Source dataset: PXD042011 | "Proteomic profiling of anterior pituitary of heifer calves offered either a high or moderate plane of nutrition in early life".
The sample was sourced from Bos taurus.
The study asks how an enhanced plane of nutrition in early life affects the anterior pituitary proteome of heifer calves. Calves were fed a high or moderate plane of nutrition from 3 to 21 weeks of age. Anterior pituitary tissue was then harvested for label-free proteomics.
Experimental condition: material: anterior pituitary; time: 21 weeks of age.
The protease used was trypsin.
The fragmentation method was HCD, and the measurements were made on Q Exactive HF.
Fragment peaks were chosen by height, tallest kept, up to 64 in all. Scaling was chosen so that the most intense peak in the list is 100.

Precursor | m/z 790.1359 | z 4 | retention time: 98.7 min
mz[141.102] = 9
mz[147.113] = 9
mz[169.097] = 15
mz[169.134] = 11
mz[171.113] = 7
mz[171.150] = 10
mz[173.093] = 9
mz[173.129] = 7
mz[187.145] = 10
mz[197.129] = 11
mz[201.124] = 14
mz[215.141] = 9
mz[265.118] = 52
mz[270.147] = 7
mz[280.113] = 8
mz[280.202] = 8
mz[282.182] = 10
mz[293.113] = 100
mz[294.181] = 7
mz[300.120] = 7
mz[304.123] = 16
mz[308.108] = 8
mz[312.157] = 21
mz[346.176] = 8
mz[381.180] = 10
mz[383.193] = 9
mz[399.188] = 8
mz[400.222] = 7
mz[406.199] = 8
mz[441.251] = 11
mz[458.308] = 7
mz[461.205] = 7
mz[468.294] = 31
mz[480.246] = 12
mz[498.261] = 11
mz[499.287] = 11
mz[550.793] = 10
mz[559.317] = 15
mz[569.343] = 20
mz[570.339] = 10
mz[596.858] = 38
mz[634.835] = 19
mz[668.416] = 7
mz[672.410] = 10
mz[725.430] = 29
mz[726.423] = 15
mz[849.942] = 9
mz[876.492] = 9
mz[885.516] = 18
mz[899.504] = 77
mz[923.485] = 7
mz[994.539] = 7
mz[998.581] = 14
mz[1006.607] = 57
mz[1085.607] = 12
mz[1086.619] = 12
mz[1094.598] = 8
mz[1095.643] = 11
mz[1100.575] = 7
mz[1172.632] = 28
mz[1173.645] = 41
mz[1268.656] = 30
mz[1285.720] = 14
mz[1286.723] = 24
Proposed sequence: YSIQNTQVAFC[Carbamidomethyl]FSETIPAPTGKNEAQQK
Assignment confidence: low
Observed mass: 3156.514 Da
Matched peaks: 147.113 is y1 | 346.176 is b3-H2O | 550.793 is y10++ | 634.835 is y12++ | 849.942 is y16++ | 923.485 is y17++ | 1100.575 is y10 | 1268.656 is y12
Probable second peptide in the scan: YEISSVPTFLFFK (2+, m/z 789.42): 293.113 is b2 | 294.181 is y2 | 406.199 is b3 | 441.251 is y3 | 899.504 is y7 | 998.581 is y8 | 1085.607 is y9 | 1285.720 is y11